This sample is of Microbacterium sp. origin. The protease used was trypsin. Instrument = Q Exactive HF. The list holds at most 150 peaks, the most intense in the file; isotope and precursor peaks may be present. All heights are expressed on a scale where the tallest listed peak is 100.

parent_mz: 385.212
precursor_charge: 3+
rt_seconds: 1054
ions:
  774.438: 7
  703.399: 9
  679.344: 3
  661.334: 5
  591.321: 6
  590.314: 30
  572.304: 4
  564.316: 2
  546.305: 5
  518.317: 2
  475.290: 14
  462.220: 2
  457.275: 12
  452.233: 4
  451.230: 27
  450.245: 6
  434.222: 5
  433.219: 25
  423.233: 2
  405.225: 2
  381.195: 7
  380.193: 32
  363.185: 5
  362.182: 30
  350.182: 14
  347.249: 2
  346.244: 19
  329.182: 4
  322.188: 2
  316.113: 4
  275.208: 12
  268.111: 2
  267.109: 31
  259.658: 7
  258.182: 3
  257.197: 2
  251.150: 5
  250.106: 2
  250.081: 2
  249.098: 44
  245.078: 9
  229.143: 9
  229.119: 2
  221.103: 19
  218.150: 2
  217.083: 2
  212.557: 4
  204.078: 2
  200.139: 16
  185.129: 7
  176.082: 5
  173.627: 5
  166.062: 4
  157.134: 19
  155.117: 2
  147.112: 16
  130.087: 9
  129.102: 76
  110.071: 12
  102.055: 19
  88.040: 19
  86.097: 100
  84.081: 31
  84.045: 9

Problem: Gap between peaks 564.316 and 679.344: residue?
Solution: gap=115.028; residue=aspartate (D); residue mass=115.027

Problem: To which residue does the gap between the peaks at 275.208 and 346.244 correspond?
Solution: That is a gap of 71.036, so it matches alanine (A) (residue mass 71.037).

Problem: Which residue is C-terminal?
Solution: Lysine, symbol K.

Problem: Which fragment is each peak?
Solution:
mz,ion
147.11,y1 +K
275.21,y2 +K
346.24,y3 +A
173.63,y3²⁺
475.29,y4 +E
590.31,y5 +D
703.40,y6 +I
774.44,y7 +A
267.11,b2 +EH
380.19,b3 +L
451.23,b4 +A
564.32,b5 +I
679.34,b6 +D
129.10,y1-H2O
130.09,y1-NH3
257.20,y2-H2O
258.18,y2-NH3
457.28,y4-H2O
229.14,y4-H2O²⁺
572.30,y5-H2O
249.10,b2-H2O
362.18,b3-H2O
433.22,b4-H2O
546.31,b5-H2O
661.33,b6-H2O
102.06,a1
423.23,a4
157.13,int LA-CO
185.13,int LA
200.14,int AK
217.08,int DE-CO
229.12,int ID
245.08,int DE
251.15,int HL
316.11,int DEA
322.19,int HLA
329.18,int EAK
84.05,Imm-E-H2O
84.08,Imm-K-NH3
86.10,Imm-L/I
88.04,Imm-D
110.07,Imm-H
268.11,b2 isotope
347.25,y3 isotope
363.19,b3-H2O isotope
381.20,b3 isotope
434.22,b4-H2O isotope
452.23,b4 isotope
591.32,y5 isotope

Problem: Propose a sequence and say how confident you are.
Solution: EHLAIDEAKK, 0.99

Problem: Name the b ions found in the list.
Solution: b2, b3, b4, b5 and b6.